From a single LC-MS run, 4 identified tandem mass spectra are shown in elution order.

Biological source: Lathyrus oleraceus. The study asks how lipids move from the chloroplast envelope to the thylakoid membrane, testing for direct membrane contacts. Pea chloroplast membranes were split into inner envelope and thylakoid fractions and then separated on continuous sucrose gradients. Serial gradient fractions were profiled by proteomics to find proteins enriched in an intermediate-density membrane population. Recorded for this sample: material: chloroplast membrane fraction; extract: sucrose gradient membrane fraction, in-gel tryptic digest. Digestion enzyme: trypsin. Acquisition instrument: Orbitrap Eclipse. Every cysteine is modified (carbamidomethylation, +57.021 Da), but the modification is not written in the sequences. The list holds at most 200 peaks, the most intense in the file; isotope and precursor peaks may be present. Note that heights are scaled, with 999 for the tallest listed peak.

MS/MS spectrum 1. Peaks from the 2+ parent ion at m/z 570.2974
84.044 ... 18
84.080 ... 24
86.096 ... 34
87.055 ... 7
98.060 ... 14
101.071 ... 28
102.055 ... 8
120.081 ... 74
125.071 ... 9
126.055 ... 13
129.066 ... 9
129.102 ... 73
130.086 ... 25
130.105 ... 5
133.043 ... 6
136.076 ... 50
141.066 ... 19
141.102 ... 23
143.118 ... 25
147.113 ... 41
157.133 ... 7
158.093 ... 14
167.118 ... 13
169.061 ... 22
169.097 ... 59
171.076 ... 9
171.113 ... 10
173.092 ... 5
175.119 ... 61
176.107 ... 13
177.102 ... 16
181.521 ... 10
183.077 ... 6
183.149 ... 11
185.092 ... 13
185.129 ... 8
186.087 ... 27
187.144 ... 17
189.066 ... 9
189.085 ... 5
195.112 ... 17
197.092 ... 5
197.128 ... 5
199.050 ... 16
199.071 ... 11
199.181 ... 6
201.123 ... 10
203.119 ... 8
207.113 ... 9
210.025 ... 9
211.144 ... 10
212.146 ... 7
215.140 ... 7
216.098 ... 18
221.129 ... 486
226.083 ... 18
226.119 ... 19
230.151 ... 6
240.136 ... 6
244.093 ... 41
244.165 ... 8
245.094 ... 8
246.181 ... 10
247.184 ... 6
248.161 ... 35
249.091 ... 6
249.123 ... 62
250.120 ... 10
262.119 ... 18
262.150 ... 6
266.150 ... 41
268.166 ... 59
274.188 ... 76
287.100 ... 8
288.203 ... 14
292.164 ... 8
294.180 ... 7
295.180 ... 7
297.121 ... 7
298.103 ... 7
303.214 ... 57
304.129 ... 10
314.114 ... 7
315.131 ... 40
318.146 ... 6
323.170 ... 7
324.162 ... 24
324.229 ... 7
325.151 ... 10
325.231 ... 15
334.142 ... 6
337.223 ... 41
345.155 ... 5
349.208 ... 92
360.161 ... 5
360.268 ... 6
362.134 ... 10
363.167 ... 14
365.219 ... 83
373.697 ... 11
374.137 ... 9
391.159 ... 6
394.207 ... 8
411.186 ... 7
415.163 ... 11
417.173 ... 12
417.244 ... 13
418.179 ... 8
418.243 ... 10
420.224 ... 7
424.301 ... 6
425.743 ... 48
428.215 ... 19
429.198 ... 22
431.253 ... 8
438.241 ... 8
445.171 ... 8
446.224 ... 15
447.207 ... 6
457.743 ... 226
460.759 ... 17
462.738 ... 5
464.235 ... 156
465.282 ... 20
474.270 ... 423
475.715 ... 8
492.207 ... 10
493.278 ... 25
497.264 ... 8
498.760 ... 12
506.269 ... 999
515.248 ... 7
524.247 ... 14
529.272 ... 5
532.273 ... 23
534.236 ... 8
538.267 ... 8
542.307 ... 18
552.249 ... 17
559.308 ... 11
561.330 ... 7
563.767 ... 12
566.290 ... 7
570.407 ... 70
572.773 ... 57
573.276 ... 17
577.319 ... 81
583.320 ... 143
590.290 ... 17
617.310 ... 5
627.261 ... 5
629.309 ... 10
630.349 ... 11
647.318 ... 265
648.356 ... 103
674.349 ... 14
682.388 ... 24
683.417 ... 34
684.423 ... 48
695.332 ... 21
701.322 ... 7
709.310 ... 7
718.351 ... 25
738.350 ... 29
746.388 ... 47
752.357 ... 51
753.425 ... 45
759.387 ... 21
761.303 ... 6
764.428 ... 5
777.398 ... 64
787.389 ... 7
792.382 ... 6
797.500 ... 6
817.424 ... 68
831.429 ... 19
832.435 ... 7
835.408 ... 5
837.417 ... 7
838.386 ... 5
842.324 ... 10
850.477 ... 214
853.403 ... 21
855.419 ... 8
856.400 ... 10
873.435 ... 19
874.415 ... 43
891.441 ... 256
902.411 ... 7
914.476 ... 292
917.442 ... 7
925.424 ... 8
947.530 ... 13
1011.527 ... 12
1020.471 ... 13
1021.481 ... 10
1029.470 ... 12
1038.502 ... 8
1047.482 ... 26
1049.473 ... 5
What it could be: {"GAPPAVPM[Oxidation]EVR": 0.99}
PTMs: oxidation on M8
Bonds covered: 7 of 10
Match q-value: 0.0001
Identified fragments: 506.269 (y9^2+) | 474.270 (y9-CH4SO^2+) | 914.476 (y8) | 647.318 (y5) | 457.743 (y8^2+) | 850.477 (y8-CH4SO) | 583.320 (y5-CH4SO) | 365.219 (int(PPAV)) | 274.188 (y2) | 817.424 (y7) | 175.119 (y1) | 268.166 (int(PAV)) | 425.743 (y8-CH4SO^2+) | 746.388 (y6) | 753.425 (y7-CH4SO) | 266.150 (int(APP)) | 101.071 (a2) | 493.278 (b6) | 324.162 (y5^2+) | 682.388 (y6-CH4SO) | 465.282 (a6) | 226.119 (b3) | 84.044 (Imm-E-H2O) | 158.093 (y1-NH3) | 947.530 (y9-CH4SO) | 1011.527 (y9) | 373.697 (y6^2+) | 629.309 (y5-H2O) | 374.137 (int(PM[Oxidation]E)) | 129.066 (b2) | 497.264 (y9-H2O^2+) | 292.164 (y5-CH4SO^2+) | 394.207 (b5) | 102.055 (Imm-E) | 323.170 (b4)
Another precursor seems to contribute: TFNEALDTTK (2+, m/z 570.28): 147.113 (y1) | 248.161 (y2) | 249.123 (b2) | 349.208 (y3) | 363.167 (b3) | 464.235 (y4) | 492.207 (b4) | 577.319 (y5) | 648.356 (y6) | 777.398 (y7) | 891.441 (y8)

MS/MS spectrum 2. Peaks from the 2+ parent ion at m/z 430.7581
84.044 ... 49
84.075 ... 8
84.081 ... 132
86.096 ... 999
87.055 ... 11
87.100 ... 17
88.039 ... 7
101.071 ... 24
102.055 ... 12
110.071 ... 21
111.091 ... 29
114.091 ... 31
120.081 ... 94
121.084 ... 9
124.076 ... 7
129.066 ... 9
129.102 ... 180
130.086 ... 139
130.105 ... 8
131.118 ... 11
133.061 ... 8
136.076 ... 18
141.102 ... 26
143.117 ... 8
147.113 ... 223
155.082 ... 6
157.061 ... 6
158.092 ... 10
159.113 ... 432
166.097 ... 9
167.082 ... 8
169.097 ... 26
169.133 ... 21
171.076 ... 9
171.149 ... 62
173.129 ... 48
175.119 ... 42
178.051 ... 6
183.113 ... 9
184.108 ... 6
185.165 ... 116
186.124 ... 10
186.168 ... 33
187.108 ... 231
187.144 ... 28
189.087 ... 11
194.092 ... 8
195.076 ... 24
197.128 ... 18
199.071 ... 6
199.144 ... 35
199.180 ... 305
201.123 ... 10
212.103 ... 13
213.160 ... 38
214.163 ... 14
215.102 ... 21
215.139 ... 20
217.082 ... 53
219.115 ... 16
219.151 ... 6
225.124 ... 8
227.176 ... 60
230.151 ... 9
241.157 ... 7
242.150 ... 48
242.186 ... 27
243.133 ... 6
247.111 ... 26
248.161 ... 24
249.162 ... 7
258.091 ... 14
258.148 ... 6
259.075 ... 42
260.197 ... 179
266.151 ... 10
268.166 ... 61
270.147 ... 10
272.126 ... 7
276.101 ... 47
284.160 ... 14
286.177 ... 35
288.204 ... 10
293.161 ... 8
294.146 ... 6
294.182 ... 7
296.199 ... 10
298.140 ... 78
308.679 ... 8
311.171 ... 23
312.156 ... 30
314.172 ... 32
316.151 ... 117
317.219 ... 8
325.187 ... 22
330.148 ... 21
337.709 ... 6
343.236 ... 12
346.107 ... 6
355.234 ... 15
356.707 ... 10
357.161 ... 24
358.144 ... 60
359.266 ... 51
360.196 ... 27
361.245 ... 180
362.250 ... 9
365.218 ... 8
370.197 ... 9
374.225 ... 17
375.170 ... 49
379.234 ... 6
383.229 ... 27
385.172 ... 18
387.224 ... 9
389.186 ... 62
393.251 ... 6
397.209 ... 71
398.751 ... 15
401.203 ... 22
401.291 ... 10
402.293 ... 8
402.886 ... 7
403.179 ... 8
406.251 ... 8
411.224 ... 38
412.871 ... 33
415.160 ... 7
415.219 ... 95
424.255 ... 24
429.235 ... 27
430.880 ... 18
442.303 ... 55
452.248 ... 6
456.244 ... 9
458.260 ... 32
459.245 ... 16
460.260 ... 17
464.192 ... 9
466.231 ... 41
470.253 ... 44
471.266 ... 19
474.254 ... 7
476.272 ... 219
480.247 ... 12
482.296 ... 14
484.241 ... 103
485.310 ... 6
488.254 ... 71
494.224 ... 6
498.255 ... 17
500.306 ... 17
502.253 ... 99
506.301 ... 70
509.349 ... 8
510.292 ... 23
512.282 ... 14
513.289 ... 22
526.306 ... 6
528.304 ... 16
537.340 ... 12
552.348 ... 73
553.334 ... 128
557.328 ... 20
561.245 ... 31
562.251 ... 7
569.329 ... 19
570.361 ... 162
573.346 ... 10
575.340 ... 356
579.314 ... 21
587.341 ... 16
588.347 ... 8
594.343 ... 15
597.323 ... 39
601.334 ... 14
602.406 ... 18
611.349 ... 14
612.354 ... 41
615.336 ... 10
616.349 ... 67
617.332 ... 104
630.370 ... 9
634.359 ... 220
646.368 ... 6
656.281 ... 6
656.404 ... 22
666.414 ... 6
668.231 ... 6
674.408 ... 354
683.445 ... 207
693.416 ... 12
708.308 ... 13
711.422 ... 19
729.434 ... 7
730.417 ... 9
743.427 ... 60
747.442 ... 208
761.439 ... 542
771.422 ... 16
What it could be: {"VSVVDTIK": 0.99}
PTMs: none
Bonds covered: 7 of 7
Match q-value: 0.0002
Identified fragments: 86.096 (Imm-L/I) | 761.439 (y7) | 159.113 (a2) | 575.340 (y5) | 674.408 (y6) | 187.108 (b2) | 147.113 (y1) | 476.272 (y4) | 361.245 (y3) | 129.102 (y1-H2O) | 260.197 (y2) | 130.086 (y1-NH3) | 84.081 (Imm-K-NH3) | 316.151 (int(VDT)) | 415.219 (int(VVDT)) | 298.140 (int(VDT-H2O)) | 171.149 (int(VV-CO)) | 268.166 (b3-H2O) | 743.427 (y7-H2O) | 217.082 (int(DT)) | 199.144 (int(VV)) | 286.177 (b3) | 458.260 (y4-H2O) | 314.172 (int(VVD)) | 187.144 (int(TI-CO)) | 242.186 (y2-H2O) | 429.235 (int(VDTI)) | 169.097 (b2-H2O) | 401.203 (int(SVVD)) | 656.404 (y6-H2O) | 215.102 (int(VD)) | 557.328 (y5-H2O) | 215.139 (int(TI)) | 197.128 (int(TI-H2O)) | 87.100 (Imm-L/I isotope) | 459.245 (y4-NH3) | 343.236 (y3-H2O) | 189.087 (int(DT-CO)) | 362.250 (y3 isotope) | 130.105 (y1-H2O isotope) | 88.039 (Imm-D) | 199.071 (int(DT-H2O)) | 337.709 (y6^2+)
Another precursor seems to contribute: ILQM[Oxidation]VLK (2+, m/z 430.77): 227.176 (b2) | 355.234 (b3) | 359.266 (y3) | 506.301 (y4) | 601.334 (b5) | 634.359 (y5) | 747.442 (y6)

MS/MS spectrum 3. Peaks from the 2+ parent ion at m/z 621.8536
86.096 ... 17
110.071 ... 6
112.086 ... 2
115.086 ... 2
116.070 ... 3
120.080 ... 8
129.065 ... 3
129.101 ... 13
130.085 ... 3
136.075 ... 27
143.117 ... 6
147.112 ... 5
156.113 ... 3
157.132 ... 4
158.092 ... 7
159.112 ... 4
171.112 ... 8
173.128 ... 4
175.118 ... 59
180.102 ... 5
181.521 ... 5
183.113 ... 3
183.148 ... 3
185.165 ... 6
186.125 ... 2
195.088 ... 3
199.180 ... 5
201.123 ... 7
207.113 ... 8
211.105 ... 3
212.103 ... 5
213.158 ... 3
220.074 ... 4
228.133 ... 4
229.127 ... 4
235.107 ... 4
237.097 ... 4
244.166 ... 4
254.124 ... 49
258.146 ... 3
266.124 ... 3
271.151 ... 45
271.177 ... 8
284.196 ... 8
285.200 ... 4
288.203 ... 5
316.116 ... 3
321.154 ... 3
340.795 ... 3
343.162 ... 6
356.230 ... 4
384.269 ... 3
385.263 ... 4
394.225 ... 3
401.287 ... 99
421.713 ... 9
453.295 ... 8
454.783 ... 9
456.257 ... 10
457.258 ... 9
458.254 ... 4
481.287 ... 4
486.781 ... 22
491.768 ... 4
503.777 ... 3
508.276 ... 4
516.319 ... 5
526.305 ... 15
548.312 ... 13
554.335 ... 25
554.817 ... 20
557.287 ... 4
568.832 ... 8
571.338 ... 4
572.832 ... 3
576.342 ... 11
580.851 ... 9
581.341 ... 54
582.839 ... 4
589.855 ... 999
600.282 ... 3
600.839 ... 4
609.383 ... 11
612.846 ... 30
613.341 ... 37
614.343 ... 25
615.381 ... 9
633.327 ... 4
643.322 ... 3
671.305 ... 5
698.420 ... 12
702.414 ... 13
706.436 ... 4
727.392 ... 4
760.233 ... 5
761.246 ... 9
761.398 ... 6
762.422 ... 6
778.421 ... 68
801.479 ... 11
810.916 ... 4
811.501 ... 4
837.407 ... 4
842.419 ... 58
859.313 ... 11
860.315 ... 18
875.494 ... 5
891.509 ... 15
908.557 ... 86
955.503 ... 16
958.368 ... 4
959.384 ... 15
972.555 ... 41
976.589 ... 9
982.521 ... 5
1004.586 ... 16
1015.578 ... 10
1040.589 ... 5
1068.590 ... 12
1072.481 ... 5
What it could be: {"NRPLM[Oxidation]VDILR": 0.90}
PTMs: oxidation on M5
Bonds covered: 8 of 9
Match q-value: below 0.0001
Identified fragments: 589.855 (prec-CH4SO^2+) | 401.287 (y3) | 908.557 (y8-CH4SO) | 778.421 (b7-CH4SO) | 175.118 (y1) | 842.419 (b7) | 254.124 (b2-NH3) | 271.151 (b2) | 972.555 (y8) | 613.341 (prec-NH3^2+) | 612.846 (prec-H2O^2+) | 486.781 (y8^2+) | 86.096 (Imm-L/I) | 955.503 (b8) | 1004.586 (b9-CH4SO) | 891.509 (b8-CH4SO) | 1068.590 (b9) | 698.420 (y6-CH4SO) | 421.713 (b7^2+) | 454.783 (y8-CH4SO^2+) | 615.381 (y5) | 453.295 (a4) | 271.177 (y2-NH3) | 158.092 (y1-NH3) | 762.422 (y6) | 288.203 (y2) | 1040.589 (a9) | 875.494 (y7) | 516.319 (y4) | 727.392 (b6) | 481.287 (b4) | 811.501 (y7-CH4SO) | 112.086 (Imm-R-NH3)

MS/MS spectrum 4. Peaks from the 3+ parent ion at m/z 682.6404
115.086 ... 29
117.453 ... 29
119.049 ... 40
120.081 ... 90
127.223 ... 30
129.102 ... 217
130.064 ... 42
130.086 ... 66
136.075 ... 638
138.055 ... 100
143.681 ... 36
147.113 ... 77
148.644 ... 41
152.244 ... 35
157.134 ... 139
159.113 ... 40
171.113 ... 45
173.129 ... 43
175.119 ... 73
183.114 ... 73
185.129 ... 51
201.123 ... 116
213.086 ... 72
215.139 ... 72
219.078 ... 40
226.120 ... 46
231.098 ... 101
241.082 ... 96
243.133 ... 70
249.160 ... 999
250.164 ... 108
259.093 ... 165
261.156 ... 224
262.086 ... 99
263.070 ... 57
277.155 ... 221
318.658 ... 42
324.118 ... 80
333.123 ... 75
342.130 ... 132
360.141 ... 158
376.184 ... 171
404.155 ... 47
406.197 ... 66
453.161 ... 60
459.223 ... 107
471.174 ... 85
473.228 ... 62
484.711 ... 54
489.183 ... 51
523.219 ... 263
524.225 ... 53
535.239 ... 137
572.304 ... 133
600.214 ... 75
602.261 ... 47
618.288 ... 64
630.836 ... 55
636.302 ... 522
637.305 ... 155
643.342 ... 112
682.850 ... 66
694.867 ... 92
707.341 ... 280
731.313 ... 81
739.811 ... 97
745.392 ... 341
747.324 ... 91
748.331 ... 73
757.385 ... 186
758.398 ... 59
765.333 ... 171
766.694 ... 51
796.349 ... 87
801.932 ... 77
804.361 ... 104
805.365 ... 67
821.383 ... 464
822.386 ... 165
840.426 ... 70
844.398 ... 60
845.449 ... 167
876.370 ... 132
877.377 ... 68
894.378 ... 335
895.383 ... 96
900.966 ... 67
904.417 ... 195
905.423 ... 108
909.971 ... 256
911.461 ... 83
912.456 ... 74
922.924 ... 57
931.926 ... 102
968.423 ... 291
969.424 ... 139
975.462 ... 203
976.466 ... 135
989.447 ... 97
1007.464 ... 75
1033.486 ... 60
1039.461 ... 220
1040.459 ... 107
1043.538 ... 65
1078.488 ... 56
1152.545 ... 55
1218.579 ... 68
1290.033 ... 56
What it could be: {"YIEETEELAM[Oxidation]NALM[Oxidation]DNK": 0.99}
PTMs: oxidation on M10 and oxidation on M14
Bonds covered: 14 of 16
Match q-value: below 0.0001
Identified fragments: 249.160 (a2) | 136.075 (Imm-Y) | 636.302 (y5) | 821.383 (y7) | 894.378 (b7) | 968.423 (y8) | 707.341 (y6) | 523.219 (y4) | 261.156 (y2) | 277.155 (b2) | 1039.461 (y9) | 129.102 (y1-H2O) | 975.462 (y9-CH4SO) | 904.417 (y8-CH4SO) | 757.385 (y7-CH4SO) | 765.333 (b6) | 376.184 (y3) | 822.386 (y7 isotope) | 259.093 (int(EE)) | 360.141 (int(EET)) | 637.305 (y5 isotope) | 157.134 (int(LA-CO)) | 969.424 (y8 isotope) | 535.239 (b4) | 976.466 (y9-CH4SO isotope) | 572.304 (y5-CH4SO) | 342.130 (int(EET-H2O)) | 876.370 (b7-H2O) | 643.342 (y6-CH4SO) | 250.164 (a2 isotope) | 905.423 (y8-CH4SO isotope) | 459.223 (y4-CH4SO) | 1040.459 (y9 isotope) | 804.361 (y7-NH3) | 231.098 (int(ET)) | 262.086 (int(M[Oxidation]N)) | 989.447 (b8-H2O) | 895.383 (b7 isotope) | 241.082 (int(EE-H2O)) | 747.324 (b6-H2O) | 147.113 (y1) | 333.123 (int(AM[Oxidation]N)) | 1007.464 (b8) | 748.331 (b6-H2O isotope) | 215.139 (int(IE-CO)) | 213.086 (int(ET-H2O)) | 243.133 (int(IE)) | 877.377 (b7-H2O isotope) | 805.365 (y7-NH3 isotope) | 406.197 (b3) | 130.086 (y1-NH3) | 618.288 (b5-H2O) | 473.228 (int(IEET)) | 263.070 (int(M[Oxidation]D)) | 1078.488 (b9) | 1152.545 (y10) | 484.711 (y8^2+) | 524.225 (y4 isotope) | 489.183 (int(EETE)) | 185.129 (int(LA)) | 318.658 (y5^2+)